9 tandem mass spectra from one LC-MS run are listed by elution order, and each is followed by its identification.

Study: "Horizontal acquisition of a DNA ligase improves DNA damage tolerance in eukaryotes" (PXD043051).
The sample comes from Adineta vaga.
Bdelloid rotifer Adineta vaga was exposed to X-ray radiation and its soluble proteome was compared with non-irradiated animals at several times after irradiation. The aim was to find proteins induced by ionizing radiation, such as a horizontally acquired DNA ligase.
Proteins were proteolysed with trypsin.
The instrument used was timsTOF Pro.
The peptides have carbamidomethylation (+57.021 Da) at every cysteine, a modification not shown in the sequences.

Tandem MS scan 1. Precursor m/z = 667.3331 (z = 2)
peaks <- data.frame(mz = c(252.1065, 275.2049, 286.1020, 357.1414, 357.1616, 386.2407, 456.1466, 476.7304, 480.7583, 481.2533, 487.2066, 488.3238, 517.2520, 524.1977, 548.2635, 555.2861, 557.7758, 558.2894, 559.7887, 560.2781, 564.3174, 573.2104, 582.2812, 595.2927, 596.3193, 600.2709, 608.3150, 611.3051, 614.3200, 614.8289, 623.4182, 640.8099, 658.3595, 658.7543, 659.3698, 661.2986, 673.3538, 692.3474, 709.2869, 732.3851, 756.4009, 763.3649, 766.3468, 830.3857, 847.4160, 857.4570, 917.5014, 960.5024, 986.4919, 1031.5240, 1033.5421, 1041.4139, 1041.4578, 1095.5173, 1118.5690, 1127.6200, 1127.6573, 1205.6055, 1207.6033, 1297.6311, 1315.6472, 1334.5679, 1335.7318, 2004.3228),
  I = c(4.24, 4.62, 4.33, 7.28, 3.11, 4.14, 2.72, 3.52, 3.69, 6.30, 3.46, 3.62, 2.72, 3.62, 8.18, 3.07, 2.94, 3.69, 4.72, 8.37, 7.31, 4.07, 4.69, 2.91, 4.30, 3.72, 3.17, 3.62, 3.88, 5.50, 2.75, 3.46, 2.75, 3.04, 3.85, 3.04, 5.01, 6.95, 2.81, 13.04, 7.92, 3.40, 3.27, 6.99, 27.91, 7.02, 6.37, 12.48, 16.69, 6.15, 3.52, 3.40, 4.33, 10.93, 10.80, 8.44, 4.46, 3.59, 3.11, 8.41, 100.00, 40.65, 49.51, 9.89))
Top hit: QSSAIDDENVKK
Probability correct: 0.99
Could also be: none
Modifications: none
Cleavages seen: 8 of 11
Peak assignments:
275.2049  y(2)
488.3238  y(4)
732.3851  y(6)
847.4160  y(7)
960.5024  y(8)
480.7583  y(8) 2+
1031.5240  y(9)
1118.5690  y(10)
559.7887  y(10) 2+
1205.6055  y(11)
830.3857  y(7)-NH3
286.1020  b(3)-NH3
357.1414  b(4)-NH3
1041.4578  b(10)-H2O

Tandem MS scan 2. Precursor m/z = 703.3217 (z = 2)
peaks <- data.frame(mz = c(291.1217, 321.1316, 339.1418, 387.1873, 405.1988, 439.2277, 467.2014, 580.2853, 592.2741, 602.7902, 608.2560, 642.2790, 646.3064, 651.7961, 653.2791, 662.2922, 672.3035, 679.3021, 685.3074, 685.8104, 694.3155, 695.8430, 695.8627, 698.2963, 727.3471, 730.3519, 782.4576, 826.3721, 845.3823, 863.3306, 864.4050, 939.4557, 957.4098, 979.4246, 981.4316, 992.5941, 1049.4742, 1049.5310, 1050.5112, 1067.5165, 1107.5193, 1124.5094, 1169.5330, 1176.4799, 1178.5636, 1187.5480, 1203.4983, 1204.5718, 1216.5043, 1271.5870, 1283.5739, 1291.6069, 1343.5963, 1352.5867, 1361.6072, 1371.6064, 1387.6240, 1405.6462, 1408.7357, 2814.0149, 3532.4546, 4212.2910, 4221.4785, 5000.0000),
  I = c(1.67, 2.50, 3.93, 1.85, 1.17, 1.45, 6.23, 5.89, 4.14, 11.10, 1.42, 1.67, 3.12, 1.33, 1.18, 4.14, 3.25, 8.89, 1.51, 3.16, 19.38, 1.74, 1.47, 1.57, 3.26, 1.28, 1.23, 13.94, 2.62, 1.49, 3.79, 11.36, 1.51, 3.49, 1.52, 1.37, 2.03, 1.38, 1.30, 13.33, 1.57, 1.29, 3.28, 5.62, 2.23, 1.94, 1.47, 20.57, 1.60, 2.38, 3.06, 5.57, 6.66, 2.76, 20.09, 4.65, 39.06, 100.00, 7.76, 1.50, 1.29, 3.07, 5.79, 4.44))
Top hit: NSHQLFSSSQDR
Probability correct: 0.90
Could also be: none
Modifications: none
Cleavages seen: 7 of 11
Peak assignments:
592.2741  y(5)
679.3021  y(6)
826.3721  y(7)
939.4557  y(8)
1067.5165  y(9)
1204.5718  y(10)
602.7902  y(10) 2+
1291.6069  y(11)
646.3064  y(11) 2+
339.1418  b(3)
467.2014  b(4)
580.2853  b(5)
727.3471  b(6)
1187.5480  y(10)-NH3
321.1316  b(3)-H2O
1405.6462  prec

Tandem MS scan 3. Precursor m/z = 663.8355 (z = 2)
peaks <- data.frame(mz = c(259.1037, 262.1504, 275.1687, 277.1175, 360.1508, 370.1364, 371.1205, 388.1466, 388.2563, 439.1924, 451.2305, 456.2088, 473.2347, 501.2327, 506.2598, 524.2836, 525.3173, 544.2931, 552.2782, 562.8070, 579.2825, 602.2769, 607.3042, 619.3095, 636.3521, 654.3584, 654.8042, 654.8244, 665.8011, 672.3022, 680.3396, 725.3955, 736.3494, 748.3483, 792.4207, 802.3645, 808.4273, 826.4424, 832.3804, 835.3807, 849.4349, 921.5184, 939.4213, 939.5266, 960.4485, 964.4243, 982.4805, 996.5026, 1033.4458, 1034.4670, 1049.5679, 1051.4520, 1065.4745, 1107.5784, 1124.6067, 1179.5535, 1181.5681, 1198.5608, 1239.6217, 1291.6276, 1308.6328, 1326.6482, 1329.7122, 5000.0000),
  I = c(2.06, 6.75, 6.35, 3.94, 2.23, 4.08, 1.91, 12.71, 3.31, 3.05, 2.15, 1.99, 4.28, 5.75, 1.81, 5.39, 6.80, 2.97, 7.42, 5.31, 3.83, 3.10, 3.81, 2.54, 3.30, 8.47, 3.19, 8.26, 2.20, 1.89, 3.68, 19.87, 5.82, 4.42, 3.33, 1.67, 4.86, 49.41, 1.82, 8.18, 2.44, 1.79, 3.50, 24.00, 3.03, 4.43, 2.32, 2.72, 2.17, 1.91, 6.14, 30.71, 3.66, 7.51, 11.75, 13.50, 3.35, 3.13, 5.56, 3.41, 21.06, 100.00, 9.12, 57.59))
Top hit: KSDFIETTSGNK
Probability correct: 0.90
Could also be: none
Modifications: none
Cleavages seen: 6 of 11
Peak assignments:
506.2598  y(5)
607.3042  y(6)
736.3494  y(7)
849.4349  y(8)
996.5026  y(9)
1198.5608  y(11)
654.8244  prec-H2O 2+

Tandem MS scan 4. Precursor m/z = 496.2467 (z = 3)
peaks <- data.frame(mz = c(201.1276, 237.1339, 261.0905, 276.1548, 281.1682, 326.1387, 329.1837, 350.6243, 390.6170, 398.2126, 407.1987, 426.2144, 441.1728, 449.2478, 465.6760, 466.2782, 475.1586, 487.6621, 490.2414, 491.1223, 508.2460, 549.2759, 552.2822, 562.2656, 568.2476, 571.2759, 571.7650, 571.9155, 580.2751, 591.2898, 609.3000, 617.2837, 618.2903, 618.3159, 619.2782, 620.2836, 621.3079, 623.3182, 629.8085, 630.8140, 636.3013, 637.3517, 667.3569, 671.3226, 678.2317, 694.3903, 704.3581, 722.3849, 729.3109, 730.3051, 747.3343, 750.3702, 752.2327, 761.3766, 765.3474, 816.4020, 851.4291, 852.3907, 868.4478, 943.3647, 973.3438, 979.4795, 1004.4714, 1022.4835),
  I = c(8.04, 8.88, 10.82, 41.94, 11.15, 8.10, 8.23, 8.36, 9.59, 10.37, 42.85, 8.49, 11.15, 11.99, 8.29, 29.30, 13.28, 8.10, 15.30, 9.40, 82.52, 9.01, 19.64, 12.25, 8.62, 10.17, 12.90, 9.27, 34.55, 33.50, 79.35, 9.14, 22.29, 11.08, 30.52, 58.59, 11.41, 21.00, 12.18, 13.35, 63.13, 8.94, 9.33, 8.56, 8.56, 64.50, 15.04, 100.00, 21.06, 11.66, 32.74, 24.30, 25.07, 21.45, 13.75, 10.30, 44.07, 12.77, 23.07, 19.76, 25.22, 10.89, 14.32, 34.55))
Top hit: DIVHSGLEQTMEK
Probability correct: 0.99
Could also be: none
Modifications: none
Cleavages seen: 10 of 12
Peak assignments:
276.1548  y(2)
407.1987  y(3)
508.2460  y(4)
636.3013  y(5)
765.3474  y(6)
1022.4835  y(9)
580.2751  y(10) 2+
629.8085  y(11) 2+
552.2822  b(5)
609.3000  b(6)
722.3849  b(7)
851.4291  b(8)
426.2144  b(8) 2+
979.4795  b(9)
490.2414  b(9) 2+
618.2903  y(5)-H2O
619.2782  y(5)-NH3
747.3343  y(6)-H2O
1004.4714  y(9)-H2O
571.2759  y(10)-H2O 2+
571.7650  y(10)-NH3 2+
591.2898  b(6)-H2O
694.3903  a(7)
237.1339  int(VH)
261.0905  int(ME)

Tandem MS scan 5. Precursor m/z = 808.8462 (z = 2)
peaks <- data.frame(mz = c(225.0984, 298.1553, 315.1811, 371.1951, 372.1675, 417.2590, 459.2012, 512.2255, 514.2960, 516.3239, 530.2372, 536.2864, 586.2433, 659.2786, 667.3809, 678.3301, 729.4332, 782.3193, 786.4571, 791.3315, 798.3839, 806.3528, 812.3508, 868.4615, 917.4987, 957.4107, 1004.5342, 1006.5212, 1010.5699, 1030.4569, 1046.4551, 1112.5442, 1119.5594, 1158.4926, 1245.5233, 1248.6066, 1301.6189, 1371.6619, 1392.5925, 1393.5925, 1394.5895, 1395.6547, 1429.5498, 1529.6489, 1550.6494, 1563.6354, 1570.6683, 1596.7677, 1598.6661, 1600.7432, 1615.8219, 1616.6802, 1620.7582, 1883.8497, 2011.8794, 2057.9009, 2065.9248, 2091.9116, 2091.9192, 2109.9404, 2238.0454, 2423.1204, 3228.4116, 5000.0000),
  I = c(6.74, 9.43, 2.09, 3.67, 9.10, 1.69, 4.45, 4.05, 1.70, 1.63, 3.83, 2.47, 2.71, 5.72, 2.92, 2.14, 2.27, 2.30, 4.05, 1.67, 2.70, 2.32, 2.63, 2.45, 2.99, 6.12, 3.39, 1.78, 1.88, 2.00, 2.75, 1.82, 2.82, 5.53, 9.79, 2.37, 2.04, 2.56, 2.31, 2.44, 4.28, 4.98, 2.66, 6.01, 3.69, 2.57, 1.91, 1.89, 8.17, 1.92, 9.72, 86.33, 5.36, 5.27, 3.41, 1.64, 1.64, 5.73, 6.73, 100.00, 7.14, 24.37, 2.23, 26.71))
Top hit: SHFSAEFCDFVDR
Probability correct: 0.90
Could also be: none
Modifications: only the fixed ones
Cleavages seen: 8 of 12
Peak assignments:
536.2864  y(4)
1158.4926  y(9)
1245.5233  y(10)
1392.5925  y(11)
1529.6489  y(12)
225.0984  b(2)
372.1675  b(3)
459.2012  b(4)
530.2372  b(5)
659.2786  b(6)
806.3528  b(7)
512.2255  b(5)-H2O
1616.6802  prec
1393.5925  y(11) isotope
Likely interfering peptide: WKPETEEEFEDSMGNVVNKR, 3+, precursor 808.71. Ions: b(2) 315.1811, y(3) 417.2590, y(4) 516.3239, y(6) 729.4332, y(7) 786.4571, y(8) 917.4987, y(9) 1004.5342, y(10) 1119.5594, y(11) 1248.6066, y(16) 1883.8497, y(18) 2109.9404, y(19) 2238.0454

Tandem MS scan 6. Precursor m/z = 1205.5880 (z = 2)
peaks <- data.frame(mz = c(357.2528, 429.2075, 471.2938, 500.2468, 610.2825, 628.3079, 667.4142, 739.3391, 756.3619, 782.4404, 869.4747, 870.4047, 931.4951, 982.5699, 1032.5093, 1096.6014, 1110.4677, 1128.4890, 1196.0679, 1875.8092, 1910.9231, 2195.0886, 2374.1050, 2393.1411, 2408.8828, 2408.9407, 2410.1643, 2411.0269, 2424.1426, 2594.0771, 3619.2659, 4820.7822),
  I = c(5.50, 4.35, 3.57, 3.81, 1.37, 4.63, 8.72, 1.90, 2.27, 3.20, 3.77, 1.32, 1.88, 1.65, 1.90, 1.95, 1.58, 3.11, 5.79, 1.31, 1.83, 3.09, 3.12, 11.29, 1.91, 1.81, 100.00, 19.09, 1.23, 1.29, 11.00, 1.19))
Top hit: NTNVAQQNEEWNLSDPVNPLK
Probability correct: 0.99
Could also be: none
Modifications: none
Cleavages seen: 14 of 20
Peak assignments:
357.2528  y(3)
471.2938  y(4)
667.4142  y(6)
782.4404  y(7)
869.4747  y(8)
982.5699  y(9)
1096.6014  y(10)
1910.9231  y(16)
2195.0886  y(19)
429.2075  b(4)
500.2468  b(5)
628.3079  b(6)
756.3619  b(7)
870.4047  b(8)
1128.4890  b(10)
1032.5093  y(18)-NH3 2+
739.3391  b(7)-NH3
1110.4677  b(10)-H2O
2410.1643  prec

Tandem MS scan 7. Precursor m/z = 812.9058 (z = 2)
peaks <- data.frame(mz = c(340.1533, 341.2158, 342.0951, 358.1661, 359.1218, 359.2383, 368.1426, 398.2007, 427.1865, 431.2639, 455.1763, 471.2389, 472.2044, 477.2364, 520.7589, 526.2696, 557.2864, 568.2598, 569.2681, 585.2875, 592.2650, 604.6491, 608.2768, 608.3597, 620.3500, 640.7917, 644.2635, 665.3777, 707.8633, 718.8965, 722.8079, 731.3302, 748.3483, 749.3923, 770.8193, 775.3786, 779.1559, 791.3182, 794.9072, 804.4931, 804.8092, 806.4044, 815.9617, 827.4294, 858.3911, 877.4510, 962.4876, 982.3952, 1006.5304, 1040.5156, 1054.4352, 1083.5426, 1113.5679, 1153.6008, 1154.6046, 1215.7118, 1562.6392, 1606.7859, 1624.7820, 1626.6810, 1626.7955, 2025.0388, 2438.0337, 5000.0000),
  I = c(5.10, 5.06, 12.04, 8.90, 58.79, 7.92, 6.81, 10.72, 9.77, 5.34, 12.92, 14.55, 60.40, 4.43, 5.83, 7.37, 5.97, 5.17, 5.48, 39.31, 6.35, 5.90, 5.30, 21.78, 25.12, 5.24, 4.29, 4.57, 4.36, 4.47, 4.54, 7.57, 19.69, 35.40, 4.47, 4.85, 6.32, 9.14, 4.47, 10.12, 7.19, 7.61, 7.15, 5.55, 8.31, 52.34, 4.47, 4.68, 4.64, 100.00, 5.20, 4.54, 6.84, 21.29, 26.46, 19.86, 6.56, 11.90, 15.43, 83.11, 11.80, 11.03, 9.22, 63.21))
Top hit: NDELLYQEFNALR
Probability correct: 0.99
Could also be: none
Modifications: none
Cleavages seen: 7 of 12
Peak assignments:
359.2383  y(3)
620.3500  y(5)
749.3923  y(6)
877.4510  y(7)
1040.5156  y(8)
520.7589  y(8) 2+
1153.6008  y(9)
359.1218  b(3)
472.2044  b(4)
585.2875  b(5)
748.3483  b(6)
342.0951  b(3)-NH3
455.1763  b(4)-NH3
568.2598  b(5)-NH3
731.3302  b(6)-NH3
858.3911  b(7)-H2O
1154.6046  y(9) isotope

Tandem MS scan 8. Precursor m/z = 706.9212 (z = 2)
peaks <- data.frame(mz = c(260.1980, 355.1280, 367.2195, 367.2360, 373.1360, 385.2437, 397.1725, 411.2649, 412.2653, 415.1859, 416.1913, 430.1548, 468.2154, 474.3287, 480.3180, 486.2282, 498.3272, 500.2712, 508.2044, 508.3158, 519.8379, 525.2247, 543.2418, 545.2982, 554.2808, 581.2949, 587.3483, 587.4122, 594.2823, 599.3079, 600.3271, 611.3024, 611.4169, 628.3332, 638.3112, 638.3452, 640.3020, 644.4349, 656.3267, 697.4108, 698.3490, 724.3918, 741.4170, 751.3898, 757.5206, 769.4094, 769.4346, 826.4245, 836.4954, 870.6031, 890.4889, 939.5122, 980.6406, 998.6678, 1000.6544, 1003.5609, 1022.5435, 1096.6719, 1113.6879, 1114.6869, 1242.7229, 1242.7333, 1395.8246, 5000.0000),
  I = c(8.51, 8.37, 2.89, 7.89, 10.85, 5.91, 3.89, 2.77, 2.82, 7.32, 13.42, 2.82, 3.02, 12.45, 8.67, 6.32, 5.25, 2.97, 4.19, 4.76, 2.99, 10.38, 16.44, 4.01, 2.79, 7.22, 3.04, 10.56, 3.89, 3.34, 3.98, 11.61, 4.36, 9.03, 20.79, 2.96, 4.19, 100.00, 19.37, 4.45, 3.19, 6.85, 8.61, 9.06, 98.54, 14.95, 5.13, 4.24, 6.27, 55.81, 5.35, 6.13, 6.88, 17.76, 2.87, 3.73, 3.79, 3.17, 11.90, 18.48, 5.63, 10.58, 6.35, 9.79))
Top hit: GLEDQLLGLTILK
Probability correct: 0.99
Could also be: none
Modifications: none
Cleavages seen: 9 of 12
Peak assignments:
260.1980  y(2)
474.3287  y(4)
587.4122  y(5)
644.4349  y(6)
757.5206  y(7)
870.6031  y(8)
998.6678  y(9)
1113.6879  y(10)
1242.7333  y(11)
415.1859  b(4)
543.2418  b(5)
656.3267  b(6)
769.4094  b(7)
826.4245  b(8)
939.5122  b(9)
1096.6719  y(10)-NH3
397.1725  b(4)-H2O
638.3112  b(6)-H2O
1022.5435  b(10)-H2O
628.3332  a(6)
741.4170  a(7)
355.1280  int(EDQ-H2O)
373.1360  int(EDQ)
385.2437  int(LGLT)

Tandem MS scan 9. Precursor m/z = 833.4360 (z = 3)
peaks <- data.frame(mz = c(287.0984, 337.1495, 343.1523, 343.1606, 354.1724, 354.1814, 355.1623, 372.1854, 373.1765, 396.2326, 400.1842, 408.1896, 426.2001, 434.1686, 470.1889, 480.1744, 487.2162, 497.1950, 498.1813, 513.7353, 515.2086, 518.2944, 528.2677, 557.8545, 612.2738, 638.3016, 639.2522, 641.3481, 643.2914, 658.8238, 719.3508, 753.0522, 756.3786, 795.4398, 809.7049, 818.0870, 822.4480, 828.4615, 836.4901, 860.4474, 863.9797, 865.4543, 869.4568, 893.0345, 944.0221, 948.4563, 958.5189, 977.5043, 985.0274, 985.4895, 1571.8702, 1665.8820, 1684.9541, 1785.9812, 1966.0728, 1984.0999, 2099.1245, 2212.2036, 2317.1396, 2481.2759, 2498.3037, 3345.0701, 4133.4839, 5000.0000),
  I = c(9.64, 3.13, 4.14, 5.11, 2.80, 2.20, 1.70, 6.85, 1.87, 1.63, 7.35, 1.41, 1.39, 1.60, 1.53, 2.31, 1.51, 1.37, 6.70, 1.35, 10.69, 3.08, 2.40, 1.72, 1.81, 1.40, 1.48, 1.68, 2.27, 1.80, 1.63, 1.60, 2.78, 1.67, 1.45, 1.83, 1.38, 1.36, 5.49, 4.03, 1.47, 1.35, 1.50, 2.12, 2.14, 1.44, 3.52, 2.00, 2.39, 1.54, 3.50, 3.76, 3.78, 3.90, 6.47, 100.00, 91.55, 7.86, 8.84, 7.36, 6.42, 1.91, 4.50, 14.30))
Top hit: GDNIDPTTLDILSALVDLNKDQK
Probability correct: 0.90
Could also be: none
Modifications: none
Cleavages seen: 9 of 22
Peak assignments:
518.2944  y(4)
860.4474  y(7)
1571.8702  y(14)
1684.9541  y(15)
1785.9812  y(16)
944.0221  y(17) 2+
1984.0999  y(18)
2099.1245  y(19)
2212.2036  y(20)
287.0984  b(3)
400.1842  b(4)
515.2086  b(5)
612.2738  b(6)
372.1854  y(3)-H2O
373.1765  y(3)-NH3
1966.0728  y(18)-H2O
497.1950  b(5)-H2O
498.1813  b(5)-NH3
487.2162  a(5)
2498.3037  prec
343.1606  int(DNI)
528.2677  int(PTTLD)
641.3481  int(PTTLDI)